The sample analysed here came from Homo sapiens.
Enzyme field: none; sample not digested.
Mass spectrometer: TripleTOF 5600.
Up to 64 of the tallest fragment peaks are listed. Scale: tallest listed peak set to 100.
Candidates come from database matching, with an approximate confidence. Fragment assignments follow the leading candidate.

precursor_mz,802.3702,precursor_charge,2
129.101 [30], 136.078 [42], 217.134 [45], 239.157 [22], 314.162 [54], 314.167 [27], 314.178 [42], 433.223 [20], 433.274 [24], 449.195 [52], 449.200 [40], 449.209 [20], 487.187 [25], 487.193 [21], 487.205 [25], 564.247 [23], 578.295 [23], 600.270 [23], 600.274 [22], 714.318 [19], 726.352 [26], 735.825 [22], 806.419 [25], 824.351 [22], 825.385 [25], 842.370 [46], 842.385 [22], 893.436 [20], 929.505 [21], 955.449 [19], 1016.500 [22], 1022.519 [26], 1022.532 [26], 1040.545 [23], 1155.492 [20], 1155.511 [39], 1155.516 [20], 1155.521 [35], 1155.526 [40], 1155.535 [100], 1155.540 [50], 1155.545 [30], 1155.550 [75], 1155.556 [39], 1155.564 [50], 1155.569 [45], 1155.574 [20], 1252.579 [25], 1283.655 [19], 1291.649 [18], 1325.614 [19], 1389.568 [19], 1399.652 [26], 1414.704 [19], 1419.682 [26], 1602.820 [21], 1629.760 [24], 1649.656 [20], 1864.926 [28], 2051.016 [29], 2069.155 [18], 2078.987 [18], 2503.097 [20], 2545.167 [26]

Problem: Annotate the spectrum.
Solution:
| m/z | ion |
|---|---|
| 314.17 | b3 |
| 449.20 | y4 |
| 564.25 | y5 |
| 578.30 | b10++ |
| 735.83 | b13++ |
| 806.42 | b7 |
| 893.44 | b8 |
| 1022.52 | b9-H2O |
| 1040.55 | b9 |
| 1155.55 | b10 |
| 1252.58 | b11 |
| 1399.65 | b12 |

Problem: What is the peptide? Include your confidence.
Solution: [+42.0106]-SAIQNLHSFDPFAD
Confidence in the match: 99%

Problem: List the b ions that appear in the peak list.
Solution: b3, b7, b8, b9, b10, b11, b12 and b13.

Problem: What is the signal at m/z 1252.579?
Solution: Ion b11 is the peak at m/z 1252.579: the first 11 residues (SAIQNLHSFDP), charge 1+.

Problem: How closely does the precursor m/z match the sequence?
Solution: The computed m/z is 802.3730; the error is therefore -3.5 ppm.